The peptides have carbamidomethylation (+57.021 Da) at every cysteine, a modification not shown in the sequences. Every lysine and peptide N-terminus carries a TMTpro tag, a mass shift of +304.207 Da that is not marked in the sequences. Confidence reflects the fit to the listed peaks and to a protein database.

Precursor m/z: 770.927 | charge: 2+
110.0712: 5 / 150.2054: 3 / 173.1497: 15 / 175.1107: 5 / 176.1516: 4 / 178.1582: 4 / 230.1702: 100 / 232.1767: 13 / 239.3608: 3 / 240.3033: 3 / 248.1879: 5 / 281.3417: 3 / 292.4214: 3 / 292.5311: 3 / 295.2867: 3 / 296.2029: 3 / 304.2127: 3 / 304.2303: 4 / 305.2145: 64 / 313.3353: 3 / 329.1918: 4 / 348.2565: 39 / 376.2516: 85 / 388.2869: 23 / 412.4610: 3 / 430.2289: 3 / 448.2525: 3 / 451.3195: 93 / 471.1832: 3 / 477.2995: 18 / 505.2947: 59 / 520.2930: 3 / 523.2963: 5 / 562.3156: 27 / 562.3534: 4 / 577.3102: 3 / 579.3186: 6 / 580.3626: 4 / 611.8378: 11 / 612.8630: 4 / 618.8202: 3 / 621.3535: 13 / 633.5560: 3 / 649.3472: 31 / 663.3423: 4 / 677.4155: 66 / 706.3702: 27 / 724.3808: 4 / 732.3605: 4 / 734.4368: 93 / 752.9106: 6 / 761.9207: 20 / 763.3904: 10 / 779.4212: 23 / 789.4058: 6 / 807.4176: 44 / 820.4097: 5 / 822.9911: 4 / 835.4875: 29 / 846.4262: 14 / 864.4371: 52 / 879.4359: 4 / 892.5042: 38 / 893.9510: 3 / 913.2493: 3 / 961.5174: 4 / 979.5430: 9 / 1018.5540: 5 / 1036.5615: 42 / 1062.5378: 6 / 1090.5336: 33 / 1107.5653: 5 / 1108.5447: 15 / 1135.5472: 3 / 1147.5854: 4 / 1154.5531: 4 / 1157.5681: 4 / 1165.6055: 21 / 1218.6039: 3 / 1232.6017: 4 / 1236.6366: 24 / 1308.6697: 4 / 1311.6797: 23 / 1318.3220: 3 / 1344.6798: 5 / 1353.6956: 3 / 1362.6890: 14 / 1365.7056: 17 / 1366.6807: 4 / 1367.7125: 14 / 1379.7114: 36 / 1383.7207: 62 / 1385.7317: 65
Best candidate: AEGSGTGPEK
P(correct): 0.99
Other candidates: none
Modified residues: only the fixed ones
Chemical formula: C53[13C]14H111N13[15N]4O23
Theoretical neutral mass: 1539.8390 Da
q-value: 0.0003
Precursor neutral mass: 1539.839 Da
Matched peaks: y1 (451.3195), y4 (734.4368), b1 (376.2516), y3 (677.4155), intact tag (305.2145), b2 (505.2947), b7 (864.4371), b6 (807.4176), y8 (1036.5615), a1 (348.2565), y6 (892.5042), b9 (1090.5336), b4 (649.3472), y5 (835.4875), b5 (706.3702), b3 (562.3156), a6 (779.4212), y9 (1165.6055), prec-H2O 2+ (761.9207), a2 (477.2995), b7-H2O (846.4262), a4 (621.3535), y7 (979.5430), b6-H2O (789.4058), a9 (1062.5378), y8-H2O (1018.5540), y9-H2O (1147.5854), y2-H2O (562.3534), y2 (580.3626)

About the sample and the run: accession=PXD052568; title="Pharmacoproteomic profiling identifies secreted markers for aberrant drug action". The sample originates from Homo sapiens. Sample details: strain: HepaRG. Digested with trypsin.